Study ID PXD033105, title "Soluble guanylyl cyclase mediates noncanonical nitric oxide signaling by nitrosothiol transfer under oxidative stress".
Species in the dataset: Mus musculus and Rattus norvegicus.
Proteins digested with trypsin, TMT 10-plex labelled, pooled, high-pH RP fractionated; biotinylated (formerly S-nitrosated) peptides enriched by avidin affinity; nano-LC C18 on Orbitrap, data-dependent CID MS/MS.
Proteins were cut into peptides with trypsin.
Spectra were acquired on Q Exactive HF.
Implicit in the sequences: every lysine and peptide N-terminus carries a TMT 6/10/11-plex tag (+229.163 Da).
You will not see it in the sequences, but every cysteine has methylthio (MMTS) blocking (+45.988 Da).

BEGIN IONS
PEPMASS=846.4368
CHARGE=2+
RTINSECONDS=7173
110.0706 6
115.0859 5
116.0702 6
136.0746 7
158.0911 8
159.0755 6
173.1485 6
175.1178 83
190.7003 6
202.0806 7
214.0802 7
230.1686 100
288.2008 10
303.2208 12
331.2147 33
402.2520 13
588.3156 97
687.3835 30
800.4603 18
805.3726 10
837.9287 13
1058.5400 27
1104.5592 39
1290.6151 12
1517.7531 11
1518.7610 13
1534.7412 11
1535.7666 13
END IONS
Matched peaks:
m/z 158.09: y(1)-NH3
m/z 175.12: y(1)
m/z 202.08: int(NS)
m/z 230.17: whole tag
m/z 303.22: a(1)
m/z 331.21: b(1)
m/z 402.25: b(2)
m/z 588.32: b(4)
m/z 687.38: b(5)
m/z 800.46: b(6)
m/z 805.37: y(8)
m/z 837.93: p-NH3(2+)
m/z 1104.56: y(11)
m/z 1290.62: y(13)
m/z 1517.75: b(14)
m/z 1518.76: b(14) 13C
Candidate: TAADVLSSGANSVDR
Estimated probability: 0.99
Lower-ranked matches: none
Modifications: only the fixed ones; Precursor error: -5.8 ppm; Protein: ubiquitinyl hydrolase 1 (Otud4, A0ABK0LA32); Neutral mass: 1690.859 Da; Stretches of unproven order: A3-D4, S8-D14